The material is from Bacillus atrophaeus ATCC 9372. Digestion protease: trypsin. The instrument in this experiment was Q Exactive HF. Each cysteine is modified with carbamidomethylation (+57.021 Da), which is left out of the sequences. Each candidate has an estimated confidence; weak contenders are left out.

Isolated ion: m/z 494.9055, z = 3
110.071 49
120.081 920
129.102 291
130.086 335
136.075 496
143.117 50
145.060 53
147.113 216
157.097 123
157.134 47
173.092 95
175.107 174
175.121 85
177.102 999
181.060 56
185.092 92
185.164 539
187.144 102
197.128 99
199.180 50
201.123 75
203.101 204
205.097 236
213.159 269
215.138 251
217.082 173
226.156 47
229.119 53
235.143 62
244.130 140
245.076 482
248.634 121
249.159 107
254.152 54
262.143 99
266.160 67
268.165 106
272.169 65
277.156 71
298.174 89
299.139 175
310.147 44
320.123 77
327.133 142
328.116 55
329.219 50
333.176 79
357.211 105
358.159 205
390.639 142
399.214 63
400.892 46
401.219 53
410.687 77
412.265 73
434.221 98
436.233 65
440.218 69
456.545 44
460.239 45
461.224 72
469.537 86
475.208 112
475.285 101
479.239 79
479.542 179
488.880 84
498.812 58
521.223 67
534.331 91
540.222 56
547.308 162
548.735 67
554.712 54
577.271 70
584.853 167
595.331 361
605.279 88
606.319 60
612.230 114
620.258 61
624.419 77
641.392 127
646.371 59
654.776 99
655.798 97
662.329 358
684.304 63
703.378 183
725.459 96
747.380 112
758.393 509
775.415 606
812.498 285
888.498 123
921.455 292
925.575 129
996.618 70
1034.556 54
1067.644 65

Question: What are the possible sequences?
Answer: GFDELYYVPHSR
Estimated confidence: confident

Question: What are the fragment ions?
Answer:
* 110.07 = Imm-H
* 120.08 = Imm-F
* 136.08 = Imm-Y
* 175.12 = y1
* 177.10 = a2
* 205.10 = b2
* 248.63 = y4++
* 298.17 = y5++
* 320.12 = b3
* 358.16 = internal DEL
* 399.21 = y3
* 440.22 = internal LYY
* 461.22 = y7++
* 479.24 = y4-NH3
* 521.22 = internal DELY
* 595.33 = y5
* 758.39 = y6
* 921.46 = y7
* 1034.56 = y8

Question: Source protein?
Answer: Homoserine O-acetyltransferase (metAA, A0ABM5LY34), residues 182 to 193.

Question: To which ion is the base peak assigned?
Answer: What appears at m/z 177.102 is a2, namely the first 2 residues (GF), charge 1+, minus CO.